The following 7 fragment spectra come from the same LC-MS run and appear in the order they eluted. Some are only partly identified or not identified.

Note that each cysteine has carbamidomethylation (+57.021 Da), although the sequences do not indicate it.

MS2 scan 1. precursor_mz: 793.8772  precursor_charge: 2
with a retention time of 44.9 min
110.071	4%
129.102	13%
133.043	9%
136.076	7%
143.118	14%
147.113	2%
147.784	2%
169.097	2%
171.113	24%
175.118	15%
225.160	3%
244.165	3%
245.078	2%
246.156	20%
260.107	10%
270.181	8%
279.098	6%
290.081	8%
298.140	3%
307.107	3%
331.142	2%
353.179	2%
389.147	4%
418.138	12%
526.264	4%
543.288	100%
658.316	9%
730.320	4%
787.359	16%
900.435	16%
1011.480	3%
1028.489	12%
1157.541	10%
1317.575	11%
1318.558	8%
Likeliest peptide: VAVCEQLEDPAEAR
Confidence in the match: almost certain
Chemical formula: C65H107N19O25S
Explained intensity: 85%
Measured neutral mass: 1585.740 Da
Peak assignments:
110.071	4% "none"
129.102	13% "none"
133.043	9% "C(cam) immonium"
136.076	7% "none"
143.118	14% "a2"
147.113	2% "none"
147.784	2% "none"
169.097	2% "int. PA"
171.113	24% "b2"
175.118	15% "y1"
225.160	3% "none"
244.165	3% "none"
245.078	2% "int. ED"
246.156	20% "y2"
260.107	10% "int. VC"
270.181	8% "b3"
279.098	6% "none"
290.081	8% "int. CE"
298.140	3% "int. PAE"
307.107	3% "none"
331.142	2% "int. AVC"
353.179	2% "none"
389.147	4% "int. VCE"
418.138	12% "int. CEQ"
526.264	4% "y5-NH3"
543.288	100% "y5"
658.316	9% "y6"
730.320	4% "none"
787.359	16% "y7"
900.435	16% "y8"
1011.480	3% "y9-NH3"
1028.489	12% "y9"
1157.541	10% "y10"
1317.575	11% "y11"
1318.558	8% "none"

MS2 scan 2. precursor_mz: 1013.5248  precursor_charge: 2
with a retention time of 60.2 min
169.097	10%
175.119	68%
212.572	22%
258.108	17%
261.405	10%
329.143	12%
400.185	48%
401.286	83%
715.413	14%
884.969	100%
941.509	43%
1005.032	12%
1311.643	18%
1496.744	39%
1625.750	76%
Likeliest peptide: AADAAIWTREPEQADLIR
Confidence in the match: highly likely
Chemical formula: C88H140N26O29
Explained intensity: 91%
Measured neutral mass: 2025.035 Da
Peak assignments:
169.097	10% "none"
175.119	68% "y1"
212.572	22% "none"
258.108	17% "b3"
261.405	10% "none"
329.143	12% "b4"
400.185	48% "b5"
401.286	83% "y3"
715.413	14% "y6"
884.969	100% "y15^2"
941.509	43% "y8"
1005.032	12% "none"
1311.643	18% "b12"
1496.744	39% "y12-NH3"
1625.750	76% "b15"

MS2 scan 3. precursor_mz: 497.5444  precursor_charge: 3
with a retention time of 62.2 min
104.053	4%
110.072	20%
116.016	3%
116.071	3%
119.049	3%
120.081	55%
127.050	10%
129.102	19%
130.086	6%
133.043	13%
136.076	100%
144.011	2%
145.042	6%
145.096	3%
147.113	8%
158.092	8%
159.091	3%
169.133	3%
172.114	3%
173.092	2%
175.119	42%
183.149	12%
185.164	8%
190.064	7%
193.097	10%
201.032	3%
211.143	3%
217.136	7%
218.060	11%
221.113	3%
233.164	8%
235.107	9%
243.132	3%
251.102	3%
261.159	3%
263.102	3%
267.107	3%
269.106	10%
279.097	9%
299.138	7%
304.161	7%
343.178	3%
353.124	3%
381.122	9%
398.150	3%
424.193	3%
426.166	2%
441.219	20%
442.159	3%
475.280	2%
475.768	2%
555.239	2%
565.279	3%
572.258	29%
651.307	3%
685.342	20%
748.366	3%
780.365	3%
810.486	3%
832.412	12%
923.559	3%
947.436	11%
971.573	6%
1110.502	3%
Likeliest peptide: CGYYDFLMHER
Confidence in the match: almost certain
Chemical formula: C66H91N17O19S2
Explained intensity: 74%
Measured neutral mass: 1489.611 Da
Peak assignments:
104.053	4% "M immonium"
110.072	20% "H immonium"
116.016	3% "none"
116.071	3% "none"
119.049	3% "none"
120.081	55% "F immonium"
127.050	10% "none"
129.102	19% "none"
130.086	6% "none"
133.043	13% "a1"
136.076	100% "Y immonium"
144.011	2% "none"
145.042	6% "none"
145.096	3% "none"
147.113	8% "none"
158.092	8% "y1-NH3"
159.091	3% "none"
169.133	3% "none"
172.114	3% "none"
173.092	2% "none"
175.119	42% "y1"
183.149	12% "none"
185.164	8% "none"
190.064	7% "a2"
193.097	10% "none"
201.032	3% "none"
211.143	3% "none"
217.136	7% "none"
218.060	11% "b2"
221.113	3% "y3^2"
233.164	8% "int. FL-CO"
235.107	9% "int. DF-CO"
243.132	3% "none"
251.102	3% "int. YD-CO"
261.159	3% "int. FL"
263.102	3% "int. DF"
267.107	3% "int. HE"
269.106	10% "int. MH"
279.097	9% "int. YD"
299.138	7% "none"
304.161	7% "y2"
343.178	3% "y5^2"
353.124	3% "a3"
381.122	9% "b3"
398.150	3% "int. MHE"
424.193	3% "y3-NH3"
426.166	2% "int. YDF"
441.219	20% "y3"
442.159	3% "int. YYD"
475.280	2% "none"
475.768	2% "none"
555.239	2% "y4-NH3"
565.279	3% "none"
572.258	29% "y4"
651.307	3% "none"
685.342	20% "y5"
748.366	3% "none"
780.365	3% "none"
810.486	3% "none"
832.412	12% "y6"
923.559	3% "none"
947.436	11% "y7"
971.573	6% "none"
1110.502	3% "y8"

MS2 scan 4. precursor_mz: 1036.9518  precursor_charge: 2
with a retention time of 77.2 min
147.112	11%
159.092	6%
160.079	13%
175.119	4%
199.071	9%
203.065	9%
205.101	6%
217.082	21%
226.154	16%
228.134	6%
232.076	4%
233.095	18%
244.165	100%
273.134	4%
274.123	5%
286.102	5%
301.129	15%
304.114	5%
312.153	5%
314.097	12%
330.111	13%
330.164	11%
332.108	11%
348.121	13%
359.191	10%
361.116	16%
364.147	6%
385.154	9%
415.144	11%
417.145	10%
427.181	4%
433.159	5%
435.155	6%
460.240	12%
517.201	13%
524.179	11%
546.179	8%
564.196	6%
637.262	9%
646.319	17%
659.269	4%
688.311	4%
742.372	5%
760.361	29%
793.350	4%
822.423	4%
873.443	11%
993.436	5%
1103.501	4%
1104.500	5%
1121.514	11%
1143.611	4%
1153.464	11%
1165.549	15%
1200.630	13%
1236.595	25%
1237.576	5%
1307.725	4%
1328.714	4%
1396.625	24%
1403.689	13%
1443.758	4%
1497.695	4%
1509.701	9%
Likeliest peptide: MTDSELCAEYINWTDPK
Confidence in the match: almost certain
Chemical formula: C89H133N21O32S2
Explained intensity: 77%
Measured neutral mass: 2071.889 Da
Peak assignments:
147.112	11% "y1"
159.092	6% "W immonium"
160.079	13% "none"
175.119	4% "none"
199.071	9% "int. TD-H2O"
203.065	9% "int. DS"
205.101	6% "a2"
217.082	21% "int. TD"
226.154	16% "y2-H2O"
228.134	6% "int. IN"
232.076	4% "int. CA"
233.095	18% "b2"
244.165	100% "y2"
273.134	4% "int. NW-CO"
274.123	5% "int. LC"
286.102	5% "int. TDS-H2O"
301.129	15% "int. NW"
304.114	5% "int. TDS"
312.153	5% "int. SEL-H2O"
314.097	12% "int. DSE-H2O"
330.111	13% "b3-H2O"
330.164	11% "int. SEL"
332.108	11% "int. DSE"
348.121	13% "b3"
359.191	10% "y3"
361.116	16% "int. CAE"
364.147	6% "int. AEY"
385.154	9% "none"
415.144	11% "none"
417.145	10% "b4-H2O"
427.181	4% "none"
433.159	5% "int. TDSE"
435.155	6% "b4"
460.240	12% "y4"
517.201	13% "int. NWTD"
524.179	11% "int. CAEY"
546.179	8% "none"
564.196	6% "b5"
637.262	9% "none"
646.319	17% "y5"
659.269	4% "b6-H2O"
688.311	4% "none"
742.372	5% "none"
760.361	29% "y6"
793.350	4% "none"
822.423	4% "none"
873.443	11% "y7"
993.436	5% "none"
1103.501	4% "none"
1104.500	5% "none"
1121.514	11% "none"
1143.611	4% "none"
1153.464	11% "none"
1165.549	15% "y9"
1200.630	13% "none"
1236.595	25% "y10"
1237.576	5% "none"
1307.725	4% "none"
1328.714	4% "none"
1396.625	24% "y11"
1403.689	13% "none"
1443.758	4% "none"
1497.695	4% "none"
1509.701	9% "y12"

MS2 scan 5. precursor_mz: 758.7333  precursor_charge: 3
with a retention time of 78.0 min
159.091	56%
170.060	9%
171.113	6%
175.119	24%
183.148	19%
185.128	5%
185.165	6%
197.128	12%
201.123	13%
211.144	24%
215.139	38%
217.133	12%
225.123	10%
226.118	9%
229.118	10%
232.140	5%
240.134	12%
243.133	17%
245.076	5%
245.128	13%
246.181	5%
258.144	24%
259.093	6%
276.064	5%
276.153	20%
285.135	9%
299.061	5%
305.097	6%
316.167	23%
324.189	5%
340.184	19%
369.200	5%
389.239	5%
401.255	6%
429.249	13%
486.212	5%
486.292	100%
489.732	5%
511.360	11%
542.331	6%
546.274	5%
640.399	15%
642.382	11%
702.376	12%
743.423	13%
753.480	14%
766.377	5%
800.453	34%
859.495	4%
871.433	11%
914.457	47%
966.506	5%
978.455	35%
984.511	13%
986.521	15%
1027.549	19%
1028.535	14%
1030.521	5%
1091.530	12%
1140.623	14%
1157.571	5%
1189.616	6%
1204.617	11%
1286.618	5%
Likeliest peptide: EIVGNEPFALLLPDM[Oxidation]LHHGR
Confidence in the match: about even
Alternative assignments: EIVGNEPFALLLPDM[Oxidation]IHHGR, about even
Mass alone cannot separate the I and L versions.
Measured neutral mass: 2273.178 Da
Peak assignments, taking the likeliest candidate:
159.091	56% "none"
170.060	9% "none"
171.113	6% "none"
175.119	24% "y1"
183.148	19% "none"
185.128	5% "none"
185.165	6% "none"
197.128	12% "none"
201.123	13% "none"
211.144	24% "none"
215.139	38% "a2"
217.133	12% "none"
225.123	10% "b2-H2O"
226.118	9% "none"
229.118	10% "none"
232.140	5% "y2"
240.134	12% "none"
243.133	17% "b2"
245.076	5% "none"
245.128	13% "none"
246.181	5% "none"
258.144	24% "none"
259.093	6% "none"
276.064	5% "none"
276.153	20% "none"
285.135	9% "none"
299.061	5% "none"
305.097	6% "none"
316.167	23% "none"
324.189	5% "b3-H2O"
340.184	19% "none"
369.200	5% "y3"
389.239	5% "none"
401.255	6% "none"
429.249	13% "none"
486.212	5% "none"
486.292	100% "none"
489.732	5% "y8^2"
511.360	11% "none"
542.331	6% "none"
546.274	5% "y9^2"
640.399	15% "none"
642.382	11% "none"
702.376	12% "y6-CH4SO"
743.423	13% "none"
753.480	14% "none"
766.377	5% "y6"
800.453	34% "none"
859.495	4% "none"
871.433	11% "none"
914.457	47% "y8-CH4SO"
966.506	5% "none"
978.455	35% "y8"
984.511	13% "none"
986.521	15% "none"
1027.549	19% "y9-CH4SO"
1028.535	14% "none"
1030.521	5% "none"
1091.530	12% "y9"
1140.623	14% "y10-CH4SO"
1157.571	5% "none"
1189.616	6% "none"
1204.617	11% "y10"
1286.618	5% "none"

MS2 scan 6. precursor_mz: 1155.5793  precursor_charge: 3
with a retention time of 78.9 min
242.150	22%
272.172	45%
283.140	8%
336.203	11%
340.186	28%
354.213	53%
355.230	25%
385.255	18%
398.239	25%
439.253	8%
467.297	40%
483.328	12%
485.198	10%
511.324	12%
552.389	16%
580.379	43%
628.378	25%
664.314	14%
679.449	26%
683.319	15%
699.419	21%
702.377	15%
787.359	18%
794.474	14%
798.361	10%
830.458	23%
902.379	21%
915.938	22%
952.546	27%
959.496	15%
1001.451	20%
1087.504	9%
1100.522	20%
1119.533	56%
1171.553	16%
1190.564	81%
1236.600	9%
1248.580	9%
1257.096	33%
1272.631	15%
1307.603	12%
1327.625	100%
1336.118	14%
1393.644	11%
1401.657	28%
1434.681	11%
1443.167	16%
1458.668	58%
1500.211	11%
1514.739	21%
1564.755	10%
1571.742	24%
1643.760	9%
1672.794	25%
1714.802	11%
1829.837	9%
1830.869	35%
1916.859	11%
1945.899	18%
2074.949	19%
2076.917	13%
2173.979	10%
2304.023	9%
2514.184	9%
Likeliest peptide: [Acetyl]-PKQLIIDGAAIEVEDGTTLMHACEM[Oxidation]AGAVIPR
Confidence in the match: more likely than not
Alternative assignments: PK[Acetyl]QLIIDGAAIEVEDGTTLMHACEM[Oxidation]AGAVIPR, less likely
The site of the modification is ambiguous.
Measured neutral mass: 3463.716 Da
Peak assignments, taking the likeliest candidate:
242.150	22% "int. QL"
272.172	45% "y2"
283.140	8% "none"
336.203	11% "none"
340.186	28% "none"
354.213	53% "none"
355.230	25% "none"
385.255	18% "y3"
398.239	25% "none"
439.253	8% "none"
467.297	40% "y4-NH3"
483.328	12% "int. KQLI"
485.198	10% "none"
511.324	12% "none"
552.389	16% "none"
580.379	43% "none"
628.378	25% "none"
664.314	14% "y12^2"
679.449	26% "none"
683.319	15% "none"
699.419	21% "none"
702.377	15% "none"
787.359	18% "none"
794.474	14% "none"
798.361	10% "none"
830.458	23% "y8"
902.379	21% "none"
915.938	22% "y17^2"
952.546	27% "none"
959.496	15% "y9"
1001.451	20% "none"
1087.504	9% "y20^2"
1100.522	20% "none"
1119.533	56% "y10"
1171.553	16% "none"
1190.564	81% "y11"
1236.600	9% "none"
1248.580	9% "none"
1257.096	33% "none"
1272.631	15% "none"
1307.603	12% "none"
1327.625	100% "y12"
1336.118	14% "none"
1393.644	11% "none"
1401.657	28% "none"
1434.681	11% "none"
1443.167	16% "none"
1458.668	58% "y13"
1500.211	11% "none"
1514.739	21% "none"
1564.755	10% "none"
1571.742	24% "y14"
1643.760	9% "none"
1672.794	25% "y15"
1714.802	11% "none"
1829.837	9% "none"
1830.869	35% "y17"
1916.859	11% "none"
1945.899	18% "y18"
2074.949	19% "y19"
2076.917	13% "none"
2173.979	10% "y20"
2304.023	9% "none"
2514.184	9% "none"

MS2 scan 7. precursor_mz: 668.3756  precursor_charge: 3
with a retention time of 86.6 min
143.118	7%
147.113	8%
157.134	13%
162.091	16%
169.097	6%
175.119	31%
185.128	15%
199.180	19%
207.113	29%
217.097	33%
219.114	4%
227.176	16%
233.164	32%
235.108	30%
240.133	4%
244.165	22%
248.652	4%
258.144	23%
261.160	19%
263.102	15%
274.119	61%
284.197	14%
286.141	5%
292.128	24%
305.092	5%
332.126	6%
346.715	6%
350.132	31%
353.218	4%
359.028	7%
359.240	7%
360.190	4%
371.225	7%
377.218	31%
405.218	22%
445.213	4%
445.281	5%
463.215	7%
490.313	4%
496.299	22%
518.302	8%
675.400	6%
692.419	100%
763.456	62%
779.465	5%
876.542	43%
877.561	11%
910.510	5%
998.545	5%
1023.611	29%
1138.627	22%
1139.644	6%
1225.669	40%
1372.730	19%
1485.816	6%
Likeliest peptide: FSGLILFSDFLAPVHAIR
Confidence in the match: almost certain
Chemical formula: C97H147N23O23
Explained intensity: 87%
Measured neutral mass: 2002.105 Da
Peak assignments:
143.118	7% "none"
147.113	8% "none"
157.134	13% "int. LA-CO"
162.091	16% "none"
169.097	6% "int. AP"
175.119	31% "y1"
185.128	15% "int. LA"
199.180	19% "int. LI-CO"
207.113	29% "a2"
217.097	33% "b2-H2O"
219.114	4% "none"
227.176	16% "int. LI"
233.164	32% "int. LF-CO"
235.108	30% "b2"
240.133	4% "int. SGL-H2O"
244.165	22% "none"
248.652	4% "y4^2"
258.144	23% "int. SGL"
261.160	19% "int. LF"
263.102	15% "int. DF"
274.119	61% "b3-H2O"
284.197	14% "int. GLI"
286.141	5% "none"
292.128	24% "b3"
305.092	5% "none"
332.126	6% "int. FSD-H2O"
346.715	6% "y6^2"
350.132	31% "int. FSD"
353.218	4% "none"
359.028	7% "none"
359.240	7% "y3"
360.190	4% "none"
371.225	7% "int. SGLI"
377.218	31% "a4"
405.218	22% "b4"
445.213	4% "none"
445.281	5% "none"
463.215	7% "int. LFSD"
490.313	4% "none"
496.299	22% "y4"
518.302	8% "b5"
675.400	6% "y6-NH3"
692.419	100% "y6"
763.456	62% "y7"
779.465	5% "none"
876.542	43% "y8"
877.561	11% "none"
910.510	5% "none"
998.545	5% "none"
1023.611	29% "y9"
1138.627	22% "y10"
1139.644	6% "none"
1225.669	40% "y11"
1372.730	19% "y12"
1485.816	6% "y13"

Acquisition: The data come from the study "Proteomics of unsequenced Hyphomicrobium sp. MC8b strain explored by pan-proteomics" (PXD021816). Source organism: Hyphomicrobium sp. MC8b. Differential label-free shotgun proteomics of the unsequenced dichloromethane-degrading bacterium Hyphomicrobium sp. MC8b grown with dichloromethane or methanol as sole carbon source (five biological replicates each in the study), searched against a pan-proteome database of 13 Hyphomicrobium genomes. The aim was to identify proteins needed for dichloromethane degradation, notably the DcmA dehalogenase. The sample: strain: MC8b; material: cells; medium: mineral minimal medium; time: exponential phase; genome: PRJEB40967. Peptides were generated by digestion with trypsin. MS/MS acquired on Q Exactive HF.